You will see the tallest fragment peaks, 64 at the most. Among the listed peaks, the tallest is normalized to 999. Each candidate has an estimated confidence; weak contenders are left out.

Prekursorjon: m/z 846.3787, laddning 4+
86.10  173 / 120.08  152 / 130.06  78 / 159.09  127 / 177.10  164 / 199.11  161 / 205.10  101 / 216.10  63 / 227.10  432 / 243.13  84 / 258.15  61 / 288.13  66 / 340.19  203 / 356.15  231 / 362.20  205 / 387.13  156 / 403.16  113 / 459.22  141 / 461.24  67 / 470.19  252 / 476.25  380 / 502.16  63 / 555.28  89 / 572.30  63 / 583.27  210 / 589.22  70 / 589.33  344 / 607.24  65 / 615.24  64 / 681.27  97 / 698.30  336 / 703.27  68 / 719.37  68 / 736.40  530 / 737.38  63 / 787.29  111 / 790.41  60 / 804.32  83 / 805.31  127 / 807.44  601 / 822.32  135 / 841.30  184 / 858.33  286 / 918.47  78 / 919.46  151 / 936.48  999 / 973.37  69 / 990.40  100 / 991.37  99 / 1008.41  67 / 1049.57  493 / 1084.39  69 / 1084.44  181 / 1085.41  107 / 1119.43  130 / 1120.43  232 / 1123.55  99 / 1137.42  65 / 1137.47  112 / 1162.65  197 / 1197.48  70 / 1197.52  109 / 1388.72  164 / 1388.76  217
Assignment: GFTDADNTWEPEENLDC(cam)PELIEAFLNSQK 99%
Monoisotopic mass: 3381.4983 Da; Precursor mass error: -3.7 ppm; Taxon: Homo sapiens; Residues whose order the peaks leave open: G1-F2, T3-D6, N7-T8, P11-C17, P18-E19, S27-K29
Peaks accounted for: immonium L/I 86.10 | immonium F 120.08 | immonium W 159.09 | a2 177.10 | int(EP-CO) 199.11 | b2 205.10 | int(NT) 216.10 | int(EP) 227.10 | int(EL) 243.13 | y2-NH3 258.15 | b3-H2O 288.13 | int(PEL) 340.19 | int(EPE) 356.15 | y3 362.20 | int(C(cam)PE) 387.13 | b4-H2O 403.16 | y4-NH3 459.22 | int(IEAF) 461.24 | int(PEEN) 470.19 | y4 476.25 | int(DC(cam)PE) 502.16 | y5-NH3 572.30 | int(PEENL) 583.27 | b6-H2O 589.22 | y5 589.33 | b6 607.24 | int(PEENLD) 698.30 | b7-H2O 703.27 | y6-NH3 719.37 | y6 736.40 | y7-NH3 790.41 | b8-H2O 804.32 | b8-NH3 805.31 | y7 807.44 | b8 822.32 | y8-H2O 918.47 | y8-NH3 919.46 | y8 936.48 | b9-H2O 990.40 | b9-NH3 991.37 | b9 1008.41 | y9 1049.57 | b10-H2O 1119.43 | b10-NH3 1120.43 | y19++ 1123.55 | b10 1137.47 | y10 1162.65 | y12 1388.76

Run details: Species of origin: Homo sapiens. Shotgun proteome profiling of a human induced pluripotent stem cell line using a long monolithic silica C18 column without prefractionation. Replicate injections were measured to build a protein database; no experimental comparison is designed. Recorded for this sample: material: induced pluripotent stem cells; strain: 32R1-P32. Digest: trypsin. Measurements were performed with TripleTOF 5600 as the instrument.